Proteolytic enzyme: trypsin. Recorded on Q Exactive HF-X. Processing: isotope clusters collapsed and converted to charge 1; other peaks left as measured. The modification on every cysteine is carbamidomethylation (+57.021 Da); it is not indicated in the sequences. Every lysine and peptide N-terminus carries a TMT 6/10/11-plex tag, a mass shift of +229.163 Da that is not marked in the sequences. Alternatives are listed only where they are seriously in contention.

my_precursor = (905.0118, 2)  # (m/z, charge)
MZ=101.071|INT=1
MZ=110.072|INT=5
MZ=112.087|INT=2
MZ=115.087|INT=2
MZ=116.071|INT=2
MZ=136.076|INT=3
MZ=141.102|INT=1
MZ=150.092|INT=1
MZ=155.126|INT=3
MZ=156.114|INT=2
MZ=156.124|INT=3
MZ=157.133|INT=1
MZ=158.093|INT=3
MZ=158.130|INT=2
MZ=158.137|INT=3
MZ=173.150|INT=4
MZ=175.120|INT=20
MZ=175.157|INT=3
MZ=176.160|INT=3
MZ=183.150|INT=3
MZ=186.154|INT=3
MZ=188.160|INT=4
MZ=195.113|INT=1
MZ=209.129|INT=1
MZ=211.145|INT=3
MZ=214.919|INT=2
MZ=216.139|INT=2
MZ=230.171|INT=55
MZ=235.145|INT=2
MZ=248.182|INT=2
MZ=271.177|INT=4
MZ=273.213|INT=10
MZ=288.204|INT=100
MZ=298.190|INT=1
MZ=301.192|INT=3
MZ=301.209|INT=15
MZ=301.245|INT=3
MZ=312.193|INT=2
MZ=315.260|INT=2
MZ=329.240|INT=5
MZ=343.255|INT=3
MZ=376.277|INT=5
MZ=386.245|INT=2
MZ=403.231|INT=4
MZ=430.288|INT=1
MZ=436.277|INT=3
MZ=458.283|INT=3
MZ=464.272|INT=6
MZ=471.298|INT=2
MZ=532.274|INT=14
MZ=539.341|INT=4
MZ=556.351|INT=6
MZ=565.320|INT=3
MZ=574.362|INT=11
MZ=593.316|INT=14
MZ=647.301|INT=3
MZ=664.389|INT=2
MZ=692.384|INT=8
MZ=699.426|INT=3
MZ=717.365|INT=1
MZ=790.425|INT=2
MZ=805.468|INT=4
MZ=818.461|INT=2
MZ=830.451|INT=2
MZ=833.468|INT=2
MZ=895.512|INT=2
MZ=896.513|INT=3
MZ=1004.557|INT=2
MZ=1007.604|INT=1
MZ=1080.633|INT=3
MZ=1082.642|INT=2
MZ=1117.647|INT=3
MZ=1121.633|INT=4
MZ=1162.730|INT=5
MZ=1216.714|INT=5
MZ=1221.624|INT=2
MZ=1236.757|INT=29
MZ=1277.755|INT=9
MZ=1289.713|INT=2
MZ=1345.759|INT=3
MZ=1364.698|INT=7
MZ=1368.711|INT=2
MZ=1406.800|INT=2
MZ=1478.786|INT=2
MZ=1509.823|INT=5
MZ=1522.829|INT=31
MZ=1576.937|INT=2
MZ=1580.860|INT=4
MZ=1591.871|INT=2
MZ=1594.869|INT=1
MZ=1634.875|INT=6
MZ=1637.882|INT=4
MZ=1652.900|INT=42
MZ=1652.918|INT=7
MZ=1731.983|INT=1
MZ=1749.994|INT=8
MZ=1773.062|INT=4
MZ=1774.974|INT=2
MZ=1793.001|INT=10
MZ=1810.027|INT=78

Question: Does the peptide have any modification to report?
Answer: Negative.

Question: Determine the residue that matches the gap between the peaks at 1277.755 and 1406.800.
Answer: The distance between the peaks is 129.045, which fits the residue mass of glutamate (E), 129.043.

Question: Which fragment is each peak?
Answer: 175.120: y1; 288.204: y2; 403.231: y3; 532.274: y4; 647.301: y5; 1004.557: y6; 1117.647: y7; 1216.714: y8; 1345.759: y9; 301.209: b1; 464.272: b2; 593.316: b3; 692.384: b4; 805.468: b5; 1162.730: b6; 1277.755: b7; 1406.800: b8; 158.093: y1-NH3; 271.177: y2-NH3; 273.213: a1; 436.277: a2; 565.320: a3; 664.389: a4; 717.365: int KDED; 112.087: imm R-NH3; 136.076: imm Y; 230.171: intact tag

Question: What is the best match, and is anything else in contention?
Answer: AYEVLKDEDLR, very high

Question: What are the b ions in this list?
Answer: b1, b2, b3, b4, b5, b6, b7 and b8.

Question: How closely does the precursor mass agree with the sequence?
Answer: Calculated m/z 905.0116 implies an error of +0.3 ppm.

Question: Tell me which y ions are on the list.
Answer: y1, y2, y3, y4, y5, y6, y7, y8 and y9.

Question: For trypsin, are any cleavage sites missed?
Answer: The enzyme failed to cut after K6, giving a count of 1.